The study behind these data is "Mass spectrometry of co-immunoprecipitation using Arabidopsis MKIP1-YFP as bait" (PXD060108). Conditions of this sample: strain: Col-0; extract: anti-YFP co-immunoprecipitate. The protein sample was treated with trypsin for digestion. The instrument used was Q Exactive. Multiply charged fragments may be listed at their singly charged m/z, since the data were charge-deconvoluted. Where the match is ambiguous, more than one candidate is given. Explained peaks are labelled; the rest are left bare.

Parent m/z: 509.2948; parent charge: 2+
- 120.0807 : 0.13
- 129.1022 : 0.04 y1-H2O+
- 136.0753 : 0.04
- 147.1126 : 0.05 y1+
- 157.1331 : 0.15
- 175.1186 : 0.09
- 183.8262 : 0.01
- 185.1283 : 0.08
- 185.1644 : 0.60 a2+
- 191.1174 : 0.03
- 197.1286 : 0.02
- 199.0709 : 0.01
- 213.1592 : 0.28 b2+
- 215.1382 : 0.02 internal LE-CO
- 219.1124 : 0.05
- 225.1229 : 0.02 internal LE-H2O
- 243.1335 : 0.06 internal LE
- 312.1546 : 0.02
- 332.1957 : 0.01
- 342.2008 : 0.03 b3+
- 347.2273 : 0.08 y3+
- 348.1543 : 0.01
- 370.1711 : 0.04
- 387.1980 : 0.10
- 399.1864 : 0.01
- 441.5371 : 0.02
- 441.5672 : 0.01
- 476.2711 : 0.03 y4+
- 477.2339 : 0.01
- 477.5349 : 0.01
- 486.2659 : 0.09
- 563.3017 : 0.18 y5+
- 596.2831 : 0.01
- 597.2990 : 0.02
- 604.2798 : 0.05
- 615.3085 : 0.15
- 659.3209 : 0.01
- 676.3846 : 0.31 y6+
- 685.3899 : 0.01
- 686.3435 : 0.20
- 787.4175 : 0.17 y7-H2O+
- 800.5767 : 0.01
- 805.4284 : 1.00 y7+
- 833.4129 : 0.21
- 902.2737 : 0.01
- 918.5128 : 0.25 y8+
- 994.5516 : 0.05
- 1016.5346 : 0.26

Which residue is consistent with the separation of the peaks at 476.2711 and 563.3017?
gap=87.0306; residue=serine (S); residue mass=87.0320

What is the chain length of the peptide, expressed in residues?
Its length is 9 residues.

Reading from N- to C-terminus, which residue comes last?
Lysine, written K.

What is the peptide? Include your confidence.
VLELSESLK, probability 0.99

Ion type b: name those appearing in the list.
b2 and b3.

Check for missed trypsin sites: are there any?
No site was missed.

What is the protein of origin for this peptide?
COP1-interactive protein 1 (CIP1, F4JZY1), residues 958 to 966; the same sequence is also encoded elsewhere (other genes: 4).

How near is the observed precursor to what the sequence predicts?
The calculated value is m/z 509.2950, and the resulting error is -0.3 ppm.